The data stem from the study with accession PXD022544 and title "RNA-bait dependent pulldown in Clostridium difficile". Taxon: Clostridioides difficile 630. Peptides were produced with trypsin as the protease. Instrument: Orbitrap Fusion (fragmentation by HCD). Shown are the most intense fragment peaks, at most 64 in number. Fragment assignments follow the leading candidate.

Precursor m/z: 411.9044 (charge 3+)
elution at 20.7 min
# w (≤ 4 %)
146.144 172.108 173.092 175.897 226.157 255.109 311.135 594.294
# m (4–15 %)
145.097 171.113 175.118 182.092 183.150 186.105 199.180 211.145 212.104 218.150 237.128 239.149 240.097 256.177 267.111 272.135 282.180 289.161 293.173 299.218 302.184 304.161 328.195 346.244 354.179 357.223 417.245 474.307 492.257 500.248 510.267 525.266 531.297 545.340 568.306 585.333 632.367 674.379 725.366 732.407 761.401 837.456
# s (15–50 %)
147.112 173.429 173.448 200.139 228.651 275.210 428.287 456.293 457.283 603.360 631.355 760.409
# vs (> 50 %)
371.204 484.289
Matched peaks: 147.112 -> y1 | 186.105 -> b3^2 | 200.139 -> AK internal | 239.149 -> b2-NH3 | 256.177 -> b2 | 272.135 -> RD internal | 275.210 -> y2 | 293.173 -> y5-H2O^2 | 346.244 -> y3 | 354.179 -> b3-NH3 | 371.204 -> b3 | 456.293 -> y4-H2O | 457.283 -> y4-NH3 | 474.307 -> y4 | 484.289 -> b4 | 585.333 -> y5-H2O | 603.360 -> a5 | 631.355 -> b5 | 732.407 -> y6-H2O | 760.409 -> b6
Best hit: VRDLFEQAKK - 99%
Error: +3.0 ppm; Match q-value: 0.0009; Protein match: ATP-dependent zinc metalloprotease FtsH (ftsH2, Q181G0); Position in protein: 252-261; Organism: Clostridioides difficile; Precursor neutral mass: 1232.691 Da; Order taken from the database: V1-R2